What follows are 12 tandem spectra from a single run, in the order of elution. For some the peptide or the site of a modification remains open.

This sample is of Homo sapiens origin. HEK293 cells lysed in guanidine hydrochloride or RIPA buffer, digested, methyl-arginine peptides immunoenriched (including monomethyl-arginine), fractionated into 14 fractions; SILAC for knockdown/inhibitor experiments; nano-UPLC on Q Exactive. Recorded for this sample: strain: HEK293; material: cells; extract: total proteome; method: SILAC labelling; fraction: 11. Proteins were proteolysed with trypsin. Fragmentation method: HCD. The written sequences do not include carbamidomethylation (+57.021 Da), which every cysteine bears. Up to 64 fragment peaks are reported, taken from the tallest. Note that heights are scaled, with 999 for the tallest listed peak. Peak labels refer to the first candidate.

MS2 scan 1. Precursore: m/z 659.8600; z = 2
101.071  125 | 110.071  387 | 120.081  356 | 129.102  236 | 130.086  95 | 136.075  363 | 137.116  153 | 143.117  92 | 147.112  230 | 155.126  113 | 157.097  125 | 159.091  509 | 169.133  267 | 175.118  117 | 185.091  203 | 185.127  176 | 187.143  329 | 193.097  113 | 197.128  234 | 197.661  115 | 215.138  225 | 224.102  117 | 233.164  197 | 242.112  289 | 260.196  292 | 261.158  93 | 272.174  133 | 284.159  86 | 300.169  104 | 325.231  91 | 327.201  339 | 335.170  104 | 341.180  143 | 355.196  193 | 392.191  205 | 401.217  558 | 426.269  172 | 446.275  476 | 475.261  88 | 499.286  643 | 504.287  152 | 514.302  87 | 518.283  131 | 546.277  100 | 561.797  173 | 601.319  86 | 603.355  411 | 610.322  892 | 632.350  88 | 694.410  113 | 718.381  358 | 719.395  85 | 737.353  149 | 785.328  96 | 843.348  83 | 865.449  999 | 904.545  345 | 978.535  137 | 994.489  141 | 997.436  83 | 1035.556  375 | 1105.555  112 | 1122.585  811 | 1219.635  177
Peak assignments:
mz,ion
147.11,y1
504.29,y4
603.36,y5
718.38,y6
865.45,y7
978.54,y8
1035.56,y9
518.28,y9^2
1122.59,y10
561.80,y10^2
1219.64,y11
610.32,y11^2
197.13,b2
284.16,b3
341.18,b4
129.10,y1-18
130.09,y1-17
1105.56,y10-17
601.32,y11-18^2
169.13,a2
157.10,internal PS-28
185.09,internal PS
224.10,internal PSG-18
233.16,internal IF-28
242.11,internal PSG
261.16,internal IF
355.20,internal PSGI
120.08,immonium F
Possible identities:
  VPSGIFDVNSRK	confident, 99%
Mods: none
Mass error: +1.0 ppm
Residues whose order the peaks leave open: N9-R11

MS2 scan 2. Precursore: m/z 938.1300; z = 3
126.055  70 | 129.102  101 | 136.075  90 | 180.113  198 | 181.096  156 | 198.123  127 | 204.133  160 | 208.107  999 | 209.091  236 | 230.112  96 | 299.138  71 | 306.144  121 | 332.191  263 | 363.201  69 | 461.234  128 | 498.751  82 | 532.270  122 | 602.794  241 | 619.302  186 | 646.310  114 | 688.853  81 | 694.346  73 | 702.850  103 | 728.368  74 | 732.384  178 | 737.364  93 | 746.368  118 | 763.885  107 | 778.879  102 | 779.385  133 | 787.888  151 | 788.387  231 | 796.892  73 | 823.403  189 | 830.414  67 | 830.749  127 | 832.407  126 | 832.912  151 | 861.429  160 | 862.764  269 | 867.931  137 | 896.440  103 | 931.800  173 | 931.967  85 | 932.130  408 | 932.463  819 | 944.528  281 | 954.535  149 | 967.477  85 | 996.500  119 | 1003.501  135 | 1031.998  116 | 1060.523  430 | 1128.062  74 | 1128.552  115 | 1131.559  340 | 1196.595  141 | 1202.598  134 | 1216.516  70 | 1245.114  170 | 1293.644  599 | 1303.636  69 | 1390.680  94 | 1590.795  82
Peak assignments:
mz,ion
204.13,y2
332.19,y4
461.23,y5
532.27,y6
619.30,y7
732.38,y8
861.43,y9
932.46,y10
1003.50,y11
1060.52,y12
1131.56,y13
1202.60,y14
1303.64,y15
1390.68,y16
1590.80,y18
1196.60,y26^2
1245.11,y27^2
830.41,y27^3
1293.64,y28^2
862.76,y28^3
129.10,y1-18
209.09,b2-18
306.14,b3-18
602.79,b12-18^2
646.31,b13-18^2
702.85,b14-18^2
746.37,b15-18^2
796.89,b16-18^2
832.41,b17-18^2
867.93,b18-18^2
896.44,b19-18^2
967.48,b21-18^2
1032.00,b22-18^2
932.13,prec-18^3
363.20,internal PPPA
830.75,y27^3+i
832.91,b17-18^2+i
Possible identities:
  Q(+0.98)PPPPAHRGPADSLSTAAGAAELSAEGAGK	leaning, 70%
  QPPPPAHRGPADSLSTAAGAAELSAEGAGK selected as M+1	doubtful, 30%
Deamidation and a 13C precursor both add about 1 Da.

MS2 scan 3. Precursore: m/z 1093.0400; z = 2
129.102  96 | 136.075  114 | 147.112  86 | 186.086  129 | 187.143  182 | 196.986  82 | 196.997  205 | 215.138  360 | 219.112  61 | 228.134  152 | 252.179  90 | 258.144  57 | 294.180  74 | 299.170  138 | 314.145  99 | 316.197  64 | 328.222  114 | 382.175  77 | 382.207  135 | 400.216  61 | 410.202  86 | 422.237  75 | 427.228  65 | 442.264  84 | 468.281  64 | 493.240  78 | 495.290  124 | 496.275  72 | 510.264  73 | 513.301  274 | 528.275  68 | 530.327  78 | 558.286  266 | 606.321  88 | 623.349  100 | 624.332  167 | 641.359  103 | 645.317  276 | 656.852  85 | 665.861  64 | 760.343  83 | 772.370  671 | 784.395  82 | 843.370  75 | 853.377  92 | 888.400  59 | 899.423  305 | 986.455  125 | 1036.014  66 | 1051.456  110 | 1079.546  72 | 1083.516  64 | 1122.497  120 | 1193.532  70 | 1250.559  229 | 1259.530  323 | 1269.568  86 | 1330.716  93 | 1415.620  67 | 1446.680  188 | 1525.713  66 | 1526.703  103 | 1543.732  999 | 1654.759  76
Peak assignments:
mz,ion
147.11,y1
558.29,y5
645.32,y6
760.34,y7
888.40,y8
1051.46,y9
1122.50,y10
1193.53,y11
1250.56,y12
1446.68,y14
1543.73,y15
772.37,y15^2
215.14,b2
328.22,b3
442.26,b4
513.30,b5
641.36,b6
129.10,y1-18
258.14,y2-17
1525.71,y15-18
1526.70,y15-17
1654.76,y16-17
495.29,b5-18
496.28,b5-17
623.35,b6-18
624.33,b6-17
187.14,a2
186.09,internal NA
228.13,internal LN
294.18,internal PPV
299.17,internal LNA
314.15,internal NAQ
422.24,internal QPPV
427.23,internal LNAQ
136.08,immonium Y
Possible identities:
  TLLNAQPPVGAAYQDSPGEQK selected as M+1	fairly confident, 85%
  TLLNAQ(+0.98)PPVGAAYQDSPGEQK	doubtful, 5%
Deamidation and a 13C precursor both add about 1 Da.
Mods: none
Residues whose order the peaks leave open: T1-L2, P8-V9, P17-Q20

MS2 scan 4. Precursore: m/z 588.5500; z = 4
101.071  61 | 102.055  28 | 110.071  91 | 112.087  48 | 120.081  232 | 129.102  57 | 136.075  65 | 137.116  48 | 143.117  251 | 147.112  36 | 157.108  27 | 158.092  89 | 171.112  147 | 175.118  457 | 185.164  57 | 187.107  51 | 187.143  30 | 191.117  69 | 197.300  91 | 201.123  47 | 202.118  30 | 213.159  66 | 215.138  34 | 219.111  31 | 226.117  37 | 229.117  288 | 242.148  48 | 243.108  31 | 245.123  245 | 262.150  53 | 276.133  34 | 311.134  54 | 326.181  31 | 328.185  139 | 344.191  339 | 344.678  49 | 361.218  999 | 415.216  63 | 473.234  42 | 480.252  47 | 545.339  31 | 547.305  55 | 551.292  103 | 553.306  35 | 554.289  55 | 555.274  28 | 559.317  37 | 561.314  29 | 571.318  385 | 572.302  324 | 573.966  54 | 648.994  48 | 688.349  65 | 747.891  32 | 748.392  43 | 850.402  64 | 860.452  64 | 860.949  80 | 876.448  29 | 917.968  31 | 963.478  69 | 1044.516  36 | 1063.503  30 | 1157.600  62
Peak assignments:
mz,ion
175.12,y1
480.25,y4
551.29,y5
688.35,y6
344.68,y6^2
1044.52,y9
1157.60,y10
747.89,y13^2
860.45,y15^2
573.97,y15^3
917.97,y16^2
171.11,b2
242.15,b3
157.11,y1-18
158.09,y1-17
963.48,b18-17^2
143.12,a2
101.07,immonium Q
102.06,immonium E
110.07,immonium H
112.09,immonium R-17
120.08,immonium F
136.08,immonium Y
748.39,y13^2+i
860.95,y15^2+i
Possible identities:
  AVAFQN(+0.98)PQTHVIENLHAAAYR	leaning, 65%
  AVAFQNPQ(+0.98)THVIENLHAAAYR	doubtful, 20%
  AVAFQ(+0.98)NPQTHVIENLHAAAYR	doubtful, 15%
The doubt is over which residue is modified.

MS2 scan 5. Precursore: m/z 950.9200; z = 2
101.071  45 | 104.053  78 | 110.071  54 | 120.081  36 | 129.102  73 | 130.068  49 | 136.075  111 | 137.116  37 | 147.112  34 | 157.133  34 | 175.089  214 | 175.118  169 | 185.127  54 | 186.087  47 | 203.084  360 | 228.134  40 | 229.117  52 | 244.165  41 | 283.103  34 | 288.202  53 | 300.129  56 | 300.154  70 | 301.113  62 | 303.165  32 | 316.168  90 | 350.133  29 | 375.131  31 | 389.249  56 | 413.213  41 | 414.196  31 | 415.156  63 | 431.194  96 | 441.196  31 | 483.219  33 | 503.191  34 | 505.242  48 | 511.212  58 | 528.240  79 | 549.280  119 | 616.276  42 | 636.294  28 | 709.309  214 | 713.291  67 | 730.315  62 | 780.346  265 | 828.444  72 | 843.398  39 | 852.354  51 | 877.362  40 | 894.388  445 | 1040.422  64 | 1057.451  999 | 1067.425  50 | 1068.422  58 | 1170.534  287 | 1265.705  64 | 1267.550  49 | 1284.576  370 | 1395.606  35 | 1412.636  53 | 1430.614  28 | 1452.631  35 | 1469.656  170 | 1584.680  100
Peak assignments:
mz,ion
175.12,y1
288.20,y2
389.25,y3
549.28,y4
709.31,y5
780.35,y6
894.39,y7
1057.45,y8
1170.53,y9
1284.58,y10
1412.64,y11
1469.66,y12
1584.68,y13
203.08,b2
316.17,b3
431.19,b4
616.28,b6
730.32,b7
843.40,b8
877.36,y7-17
1040.42,y8-17
1267.55,y10-17
1395.61,y11-17
1452.63,y12-17
713.29,b7-17
175.09,a2
157.13,internal AL-28
185.13,internal AL
186.09,internal GQ
228.13,internal NI
229.12,internal LD
300.13,internal GQN
300.15,internal ALD
301.11,internal DGQ
413.21,internal GQNI
414.20,internal LDGQ
415.16,internal DGQN
505.24,internal NIYN
101.07,immonium Q
104.05,immonium M
136.08,immonium Y
Possible identities:
  MALDGQNIYNACCTLR selected as M+1	fairly confident, 90%
Mods: only the fixed ones
Residues whose order the peaks leave open: M1-A2

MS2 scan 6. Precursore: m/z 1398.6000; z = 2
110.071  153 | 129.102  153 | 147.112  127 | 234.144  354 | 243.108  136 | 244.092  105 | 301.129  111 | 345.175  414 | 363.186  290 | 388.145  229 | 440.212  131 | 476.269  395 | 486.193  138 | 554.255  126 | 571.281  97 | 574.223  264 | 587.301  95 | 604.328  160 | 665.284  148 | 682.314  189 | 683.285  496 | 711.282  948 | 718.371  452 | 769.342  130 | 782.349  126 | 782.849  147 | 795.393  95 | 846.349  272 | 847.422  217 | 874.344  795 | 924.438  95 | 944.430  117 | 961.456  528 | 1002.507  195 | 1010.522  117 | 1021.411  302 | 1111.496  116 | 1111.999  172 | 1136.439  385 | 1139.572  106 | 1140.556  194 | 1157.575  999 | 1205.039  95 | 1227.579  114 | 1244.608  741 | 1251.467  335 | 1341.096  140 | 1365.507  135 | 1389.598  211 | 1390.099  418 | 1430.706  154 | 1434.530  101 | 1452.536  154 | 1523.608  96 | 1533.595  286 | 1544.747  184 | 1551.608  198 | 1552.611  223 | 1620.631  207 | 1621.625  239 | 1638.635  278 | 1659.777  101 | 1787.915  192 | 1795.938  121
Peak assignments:
mz,ion
147.11,y1
234.14,y2
363.19,y3
476.27,y4
604.33,y5
718.37,y6
961.46,y8
1157.58,y10
1244.61,y11
1430.71,y13
1544.75,y14
1659.78,y15
1111.50,y19^2
388.15,b4
574.22,b5
711.28,b6
874.34,b7
1021.41,b8
1136.44,b9
1251.47,b10
1365.51,b11
1452.54,b12
1551.61,b13
1638.64,b14
129.10,y1-18
345.18,y3-18
587.30,y5-17
944.43,y8-17
1139.57,y10-18
1140.56,y10-17
1227.58,y11-17
1434.53,b12-18
1533.60,b13-18
1620.63,b14-18
1621.63,b14-17
683.29,a6
846.35,a7
1523.61,a13
1389.60,prec-17^2
243.11,internal NQ
244.09,internal NE
301.13,internal HY
440.21,internal PVNE
486.19,internal NENQ
554.26,internal PVNEN
682.31,internal PVNENQ
110.07,immonium H
1112.00,y19^2+i
1390.10,prec-17^2+i
1552.61,b13+i
Possible identities:
  DSGQWHYFDDNSVSPVNENQIESK selected as M+1	fairly confident, 90%
Mods: none
Residues whose order the peaks leave open: D1-Q4, P15-V16, N17-E18

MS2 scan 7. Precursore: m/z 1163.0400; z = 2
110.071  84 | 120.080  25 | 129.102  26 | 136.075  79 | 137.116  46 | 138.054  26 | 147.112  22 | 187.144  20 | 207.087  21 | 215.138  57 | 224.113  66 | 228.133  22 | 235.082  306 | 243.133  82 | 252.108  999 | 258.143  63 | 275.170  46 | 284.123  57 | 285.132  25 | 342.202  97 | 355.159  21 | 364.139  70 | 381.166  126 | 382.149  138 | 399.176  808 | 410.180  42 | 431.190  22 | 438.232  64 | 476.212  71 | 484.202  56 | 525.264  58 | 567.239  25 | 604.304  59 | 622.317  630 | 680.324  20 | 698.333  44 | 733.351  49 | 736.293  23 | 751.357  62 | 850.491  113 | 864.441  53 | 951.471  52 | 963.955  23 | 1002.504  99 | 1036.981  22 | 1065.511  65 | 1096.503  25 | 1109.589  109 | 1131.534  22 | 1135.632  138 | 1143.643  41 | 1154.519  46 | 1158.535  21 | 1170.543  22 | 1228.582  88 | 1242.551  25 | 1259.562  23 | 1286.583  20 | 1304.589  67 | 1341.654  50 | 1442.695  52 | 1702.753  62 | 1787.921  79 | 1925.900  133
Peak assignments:
mz,ion
147.11,y1
275.17,y2
438.23,y3
525.26,y4
622.32,y5
751.36,y6
864.44,y7
951.47,y8
1065.51,y9
1228.58,y10
1341.65,y11
1442.70,y12
1925.90,y17
1036.98,y18^2
252.11,b2
399.18,b3
1096.50,b10
1259.56,b11
1702.75,b15
129.10,y1-18
258.14,y2-17
604.30,y5-18
733.35,y6-18
235.08,b2-17
381.17,b3-18
382.15,b3-17
736.29,b7-17
1242.55,b11-17
224.11,a2
187.14,internal TL-28
215.14,internal TL
243.13,internal LE
284.12,internal PGE
285.13,internal HF
355.16,internal PGEA
431.19,internal FPGE
476.21,internal PSYQ
484.20,internal PGEAE
110.07,immonium H
120.08,immonium F
136.08,immonium Y
Possible identities:
  NHFPGEAETLYNSLEPSYQK selected as M+1	fairly confident, 90%
Mods: none
Residues whose order the peaks leave open: N1-H2, P4-E8

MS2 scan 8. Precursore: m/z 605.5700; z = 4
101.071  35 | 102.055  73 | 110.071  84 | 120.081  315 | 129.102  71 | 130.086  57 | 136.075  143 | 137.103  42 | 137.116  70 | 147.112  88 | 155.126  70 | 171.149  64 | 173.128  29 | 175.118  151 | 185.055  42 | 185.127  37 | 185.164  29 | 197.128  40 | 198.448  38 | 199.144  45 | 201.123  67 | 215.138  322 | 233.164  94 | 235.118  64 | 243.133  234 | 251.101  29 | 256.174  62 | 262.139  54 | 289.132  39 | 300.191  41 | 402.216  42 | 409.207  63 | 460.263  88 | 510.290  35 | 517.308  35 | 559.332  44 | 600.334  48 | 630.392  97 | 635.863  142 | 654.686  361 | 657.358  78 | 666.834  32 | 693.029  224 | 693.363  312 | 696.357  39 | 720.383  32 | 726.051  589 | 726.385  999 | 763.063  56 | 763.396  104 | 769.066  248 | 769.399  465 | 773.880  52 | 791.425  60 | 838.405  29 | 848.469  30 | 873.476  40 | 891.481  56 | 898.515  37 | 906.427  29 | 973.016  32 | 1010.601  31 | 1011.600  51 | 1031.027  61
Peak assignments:
mz,ion
175.12,y1
517.31,y5
630.39,y6
873.48,y8
635.86,y11^2
600.33,y16^3
654.69,y17^3
693.03,y18^3
726.05,y19^3
769.07,y20^3
243.13,b2
791.43,y14-17^2
891.48,y16-17^2
973.02,y17-17^2
215.14,a2
101.07,immonium Q
102.06,immonium E
136.08,immonium Y
693.36,y18^3+i
726.39,y19^3+i
769.40,y20^3+i
Possible identities:
  LEVDYSIGRDIQRQDLSAIAR selected as M+1	fairly confident, 90%
Mods: none
Residues whose order the peaks leave open: S6-D10, I11-R13, Q14-D15, S17-A20

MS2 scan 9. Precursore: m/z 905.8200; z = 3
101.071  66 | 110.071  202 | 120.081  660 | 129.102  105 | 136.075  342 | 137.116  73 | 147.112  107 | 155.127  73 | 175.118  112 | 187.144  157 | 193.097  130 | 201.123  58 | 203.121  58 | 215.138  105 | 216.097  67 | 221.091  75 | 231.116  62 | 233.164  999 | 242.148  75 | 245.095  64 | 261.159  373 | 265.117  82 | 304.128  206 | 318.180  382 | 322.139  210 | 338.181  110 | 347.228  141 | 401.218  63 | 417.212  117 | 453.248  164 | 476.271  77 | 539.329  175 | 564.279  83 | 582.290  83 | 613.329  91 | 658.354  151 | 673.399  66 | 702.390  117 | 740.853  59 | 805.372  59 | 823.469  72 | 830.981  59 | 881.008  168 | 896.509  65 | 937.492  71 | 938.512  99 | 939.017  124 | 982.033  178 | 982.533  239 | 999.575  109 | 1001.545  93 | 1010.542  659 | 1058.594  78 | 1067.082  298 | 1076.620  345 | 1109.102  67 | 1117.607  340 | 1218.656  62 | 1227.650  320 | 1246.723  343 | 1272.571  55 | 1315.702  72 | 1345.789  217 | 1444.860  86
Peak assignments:
mz,ion
147.11,y1
347.23,y3
476.27,y4
613.33,y5
823.47,y7
1076.62,y9
1246.72,y11
1345.79,y12
673.40,y12^2
1444.86,y13
881.01,y16^2
938.51,y17^2
982.03,y18^2
1010.54,y19^2
1067.08,y20^2
1117.61,y21^2
1227.65,y23^2
261.16,b2
318.18,b3
582.29,b5
129.10,y1-18
1001.55,y19-18^2
1109.10,y21-17^2
564.28,b5-18
937.49,b18-18^2
233.16,a2
187.14,internal TL-28
193.10,internal GY-28
201.12,internal TV
215.14,internal TL
216.10,internal TN
221.09,internal GY
265.12,internal YT
304.13,internal GYT-18
322.14,internal GYT
110.07,immonium H
120.08,immonium F
136.08,immonium Y
939.02,y17^2+i
982.53,y18^2+i
Possible identities:
  FIGYTLGSDTNTVVGLPRPIHESIK selected as M+1	fairly confident, 90%
Mods: none
Residues whose order the peaks leave open: F1-I2, T10-T12, G15-L16, P17-R18, P19-I20, S23-I24

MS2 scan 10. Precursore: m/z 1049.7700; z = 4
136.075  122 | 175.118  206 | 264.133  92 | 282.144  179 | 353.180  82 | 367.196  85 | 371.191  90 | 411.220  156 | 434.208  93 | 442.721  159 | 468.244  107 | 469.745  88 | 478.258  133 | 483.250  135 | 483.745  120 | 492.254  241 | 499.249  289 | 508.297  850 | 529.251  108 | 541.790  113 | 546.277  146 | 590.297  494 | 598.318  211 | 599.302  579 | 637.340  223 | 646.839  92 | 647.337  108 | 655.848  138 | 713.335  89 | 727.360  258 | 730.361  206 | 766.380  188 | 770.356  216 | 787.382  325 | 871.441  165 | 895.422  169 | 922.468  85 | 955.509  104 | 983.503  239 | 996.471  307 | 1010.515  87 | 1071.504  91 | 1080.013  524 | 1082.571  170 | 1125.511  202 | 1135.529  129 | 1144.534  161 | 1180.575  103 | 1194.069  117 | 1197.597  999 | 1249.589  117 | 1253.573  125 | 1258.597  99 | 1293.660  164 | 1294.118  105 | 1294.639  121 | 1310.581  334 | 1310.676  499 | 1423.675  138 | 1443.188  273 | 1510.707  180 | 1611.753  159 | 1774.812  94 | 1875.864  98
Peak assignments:
mz,ion
175.12,y1
508.30,y4
637.34,y5
766.38,y6
895.42,y7
996.47,y8
1125.51,y9
1253.57,y10
1310.58,y11
1423.68,y12
1510.71,y13
1611.75,y14
1774.81,y15
1875.86,y16
1080.01,y19^2
1144.53,y20^2
1194.07,y21^2
1443.19,y26^2
546.28,b4
730.36,b6
787.38,b7
442.72,b8^2
983.50,b9
492.25,b9^2
1082.57,b10
541.79,b10^2
1197.60,b11
599.30,b11^2
1310.68,b12
655.85,b12^2
1135.53,y20-18^2
1249.59,y22-17^2
529.25,b4-17
713.34,b6-17
770.36,b7-17
434.21,b8-17^2
483.25,b9-18^2
483.75,b9-17^2
1180.58,b11-17
590.30,b11-18^2
1293.66,b12-17
646.84,b12-18^2
647.34,b12-17^2
1010.52,b19-17^2
955.51,a9
371.19,internal PTTA
411.22,internal PVVD
499.25,internal PTTAQ
598.32,internal PTTAQV
136.08,immonium Y
Possible identities:
  QFRNPSGPVVDLPTTAQVEPSVTYTSLGQETEEEPHVR selected as M+1	fairly confident, 90%
Mods: none
Residues whose order the peaks leave open: Q1-N4, P5-S6, P13-Q17, P20-V22, P35-V37

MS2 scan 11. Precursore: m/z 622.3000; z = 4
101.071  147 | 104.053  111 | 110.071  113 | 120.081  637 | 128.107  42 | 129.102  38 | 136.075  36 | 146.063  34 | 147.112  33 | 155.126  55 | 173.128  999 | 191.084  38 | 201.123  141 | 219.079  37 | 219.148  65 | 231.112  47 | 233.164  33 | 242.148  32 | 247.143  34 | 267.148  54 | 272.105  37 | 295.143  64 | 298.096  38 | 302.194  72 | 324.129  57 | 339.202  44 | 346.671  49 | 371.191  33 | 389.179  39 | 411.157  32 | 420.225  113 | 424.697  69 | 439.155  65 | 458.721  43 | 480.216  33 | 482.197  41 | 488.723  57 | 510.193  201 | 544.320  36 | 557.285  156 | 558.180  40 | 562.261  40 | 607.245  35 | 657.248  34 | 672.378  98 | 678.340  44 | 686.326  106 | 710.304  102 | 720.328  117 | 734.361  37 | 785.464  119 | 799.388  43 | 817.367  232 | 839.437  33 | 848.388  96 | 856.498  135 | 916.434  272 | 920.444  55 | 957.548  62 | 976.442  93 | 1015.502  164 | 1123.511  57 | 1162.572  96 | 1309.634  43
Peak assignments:
mz,ion
147.11,y1
420.23,y3
557.29,y4
686.33,y5
817.37,y6
916.43,y7
458.72,y7^2
1015.50,y8
1162.57,y9
1309.63,y10
201.12,b2
710.30,b7
920.44,b9
129.10,y1-18
173.13,a2
219.15,internal FV-28
247.14,internal FV
267.15,internal FF-28
295.14,internal FF
298.10,internal HC
324.13,internal ADH
371.19,internal LQ(+0.98)Q
439.16,internal DADH
558.18,internal MEHC
101.07,immonium Q
104.05,immonium M
110.07,immonium H
120.08,immonium F
Possible identities:
  SLDADHAPLQ(+0.98)QFFVVMEHCLK	tentative, 40%
  SLDADHAPLQQ(+0.98)FFVVMEHCLK	tentative, 40%
  SLDADHAPLQQFFVVMEHCLK selected as M+1	doubtful, 15%

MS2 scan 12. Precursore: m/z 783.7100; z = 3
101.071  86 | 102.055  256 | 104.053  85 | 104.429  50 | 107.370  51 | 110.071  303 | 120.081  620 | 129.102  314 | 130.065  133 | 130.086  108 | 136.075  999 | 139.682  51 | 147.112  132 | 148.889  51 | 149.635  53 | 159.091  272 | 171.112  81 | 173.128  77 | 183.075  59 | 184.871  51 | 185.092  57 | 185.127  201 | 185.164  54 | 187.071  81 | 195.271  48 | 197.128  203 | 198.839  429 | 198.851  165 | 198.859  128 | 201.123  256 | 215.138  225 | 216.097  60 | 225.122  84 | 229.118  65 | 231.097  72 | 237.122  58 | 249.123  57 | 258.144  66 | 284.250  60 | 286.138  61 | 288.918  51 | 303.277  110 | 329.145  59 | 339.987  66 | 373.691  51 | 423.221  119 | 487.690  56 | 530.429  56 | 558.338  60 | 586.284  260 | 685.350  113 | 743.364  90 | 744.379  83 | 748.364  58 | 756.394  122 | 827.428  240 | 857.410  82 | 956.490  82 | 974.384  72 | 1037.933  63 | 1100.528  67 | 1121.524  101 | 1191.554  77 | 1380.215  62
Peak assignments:
mz,ion
147.11,y1
423.22,y3
586.28,y4
685.35,y5
756.39,y6
827.43,y7
129.10,y1-18
130.09,y1-17
258.14,y2-18
225.12,b2-18
102.06,a1
215.14,a2
171.11,internal AV
201.12,internal LD-28
216.10,internal TN
229.12,internal LD
101.07,immonium Q
104.05,immonium M
120.08,immonium F
136.08,immonium Y
Possible identities:
  ELDPTNMTYITNQAAVYFEK selected as M+1	fairly confident, 90%
Mods: none
Residues whose order the peaks leave open: E1-Q13, F18-E19